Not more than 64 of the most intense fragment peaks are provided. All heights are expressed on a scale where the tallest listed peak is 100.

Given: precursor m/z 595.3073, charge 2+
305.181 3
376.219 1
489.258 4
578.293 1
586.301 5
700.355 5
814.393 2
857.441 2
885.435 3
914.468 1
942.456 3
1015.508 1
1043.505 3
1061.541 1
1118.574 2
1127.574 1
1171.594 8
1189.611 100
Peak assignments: y3 at 305.18 | y4 at 376.22 | b5 at 489.26 | b6 at 586.30 | b7 at 700.36 | b8 at 814.39 | a9 at 857.44 | b9 at 885.44 | y9 at 914.47 | b10 at 942.46 | a11 at 1015.51 | b11 at 1043.51 | y10 at 1061.54 | y11 at 1118.57 | parent at 1189.61
Leading candidate: AGFGRPNNAGTK, very high, 99%
Mods: none
Elemental formula: C50H80N18O16
Intensity explained: 93%
From protein: NADH-quinone oxidoreductase subunit F (nuoF, A0A0H3C9B9)
Protein positions: 233-244

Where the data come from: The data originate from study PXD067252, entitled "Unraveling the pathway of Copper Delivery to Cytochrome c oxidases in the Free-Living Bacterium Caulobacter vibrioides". The analysed material came from Caulobacter vibrioides NA1000. Sample details: strain: NA1000; material: whole cells. Enzyme: trypsin. The instrument in this experiment was timsTOF Pro.